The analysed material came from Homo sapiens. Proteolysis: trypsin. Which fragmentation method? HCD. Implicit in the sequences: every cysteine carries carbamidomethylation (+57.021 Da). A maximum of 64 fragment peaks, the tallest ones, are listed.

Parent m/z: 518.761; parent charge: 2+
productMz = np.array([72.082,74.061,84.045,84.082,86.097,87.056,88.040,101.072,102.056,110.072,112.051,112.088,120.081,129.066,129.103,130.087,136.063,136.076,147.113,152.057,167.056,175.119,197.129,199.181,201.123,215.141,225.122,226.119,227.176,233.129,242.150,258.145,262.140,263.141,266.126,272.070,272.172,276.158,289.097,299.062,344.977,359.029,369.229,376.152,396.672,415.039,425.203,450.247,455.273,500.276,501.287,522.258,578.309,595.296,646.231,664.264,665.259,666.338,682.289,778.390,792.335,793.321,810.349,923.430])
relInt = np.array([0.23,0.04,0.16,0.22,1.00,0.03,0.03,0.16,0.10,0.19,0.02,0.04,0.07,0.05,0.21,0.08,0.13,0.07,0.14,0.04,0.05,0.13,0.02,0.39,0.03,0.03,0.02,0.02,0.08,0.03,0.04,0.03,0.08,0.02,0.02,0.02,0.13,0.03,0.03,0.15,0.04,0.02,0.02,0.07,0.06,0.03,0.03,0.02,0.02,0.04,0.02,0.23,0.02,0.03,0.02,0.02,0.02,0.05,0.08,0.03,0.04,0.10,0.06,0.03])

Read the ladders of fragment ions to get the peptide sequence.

From precursor m/z 518.761 and charge 2+, the neutral mass comes to 1035.507 Da.

From the C-terminus, the y series, with water plus one proton (19.018) as its origin:
y1 147.113: +128.095 = K
y2 262.140: +115.027 = D
y3 425.203: +163.063 = Y
y4 522.258: +97.055 = P
y5 682.289: +160.031 = C(+57.02)
y6 810.349: +128.060 = Q
y7 923.430: +113.081 = L/I
The gap from the last y ion to the whole peptide (MH+) is 113.08, which corresponds to L/I

matched_peptide = LLQCPYDK; calculated_mass = 1035.506 Da. Note that the steps do not separate L from I.

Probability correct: 99%
Annotated peaks:
86.097 → imm(L/I)
199.181 → a2
522.258 → y4
84.082 → imm(K-NH3)
129.103 → y1-H2O
101.072 → imm(Q)
84.045 → imm(Q-NH3)
147.113 → y1
793.321 → y6-NH3
682.289 → y5
262.140 → y2
130.087 → y1-NH3
227.176 → b2
376.152 → internal PYD
136.076 → imm(Y)
810.349 → y6
396.672 → y6-H2O++
242.150 → internal LQ
792.335 → y6-H2O
595.296 → b5-NH3
289.097 → internal QC
923.430 → y7
425.203 → y3
88.040 → imm(D)
665.259 → y5-NH3